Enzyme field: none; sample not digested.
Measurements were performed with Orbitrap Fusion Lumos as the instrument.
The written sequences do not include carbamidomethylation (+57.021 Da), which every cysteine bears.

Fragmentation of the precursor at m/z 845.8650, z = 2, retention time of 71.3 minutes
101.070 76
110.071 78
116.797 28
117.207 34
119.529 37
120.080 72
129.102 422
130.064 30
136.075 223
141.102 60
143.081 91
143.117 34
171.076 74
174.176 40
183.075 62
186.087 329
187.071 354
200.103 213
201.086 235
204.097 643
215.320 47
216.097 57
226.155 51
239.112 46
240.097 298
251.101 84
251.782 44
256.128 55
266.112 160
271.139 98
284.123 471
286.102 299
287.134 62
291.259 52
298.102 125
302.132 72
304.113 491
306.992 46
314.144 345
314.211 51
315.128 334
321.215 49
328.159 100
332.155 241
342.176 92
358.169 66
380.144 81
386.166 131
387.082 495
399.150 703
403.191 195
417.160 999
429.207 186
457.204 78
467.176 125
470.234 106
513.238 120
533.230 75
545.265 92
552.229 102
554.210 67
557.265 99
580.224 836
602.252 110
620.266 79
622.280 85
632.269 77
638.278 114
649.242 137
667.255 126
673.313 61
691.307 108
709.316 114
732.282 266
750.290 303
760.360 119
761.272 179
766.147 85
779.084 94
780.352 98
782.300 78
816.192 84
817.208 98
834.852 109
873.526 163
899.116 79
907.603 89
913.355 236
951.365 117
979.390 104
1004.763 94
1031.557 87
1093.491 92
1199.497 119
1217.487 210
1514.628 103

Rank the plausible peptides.
(+42.01)-ASTDYSTYSQAAAQQG
Confidence in the match: almost certain, 99%
Alternative assignments: none in contention

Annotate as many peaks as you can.
204.097: y2, 332.155: y3, 403.191: y4, 545.265: y6, 760.360: y8, 201.086: b2, 302.132: b3, 417.160: b4, 580.224: b5, 667.255: b6, 1217.487: b11, 186.087: y2-H2O, 187.071: y2-NH3, 314.144: y3-H2O, 315.128: y3-NH3, 386.166: y4-NH3, 457.204: y5-NH3, 1093.491: y11-H2O, 183.075: b2-H2O, 284.123: b3-H2O, 399.150: b4-H2O, 649.242: b6-H2O, 750.290: b7-H2O, 913.355: b8-H2O, 552.229: a5, 143.081: internal AA, 200.103: internal QA, 216.097: internal SQ, 251.101: internal YS, 271.139: internal QAA, 286.102: internal STD-H2O, 287.134: internal SQA, 304.113: internal STD, 328.159: internal AQQ, 342.176: internal QAAA, 358.169: internal SQAA, 380.144: internal TDY, 467.176: internal STDY, 101.070: immonium Q, 136.075: immonium Y

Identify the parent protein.
RNA-binding protein EWS (EWSR1, Q01844, Homo sapiens), residues 2 to 17.

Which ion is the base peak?
The signal at m/z 417.160 is annotated b4: the first 4 residues (ASTD), charge 1+.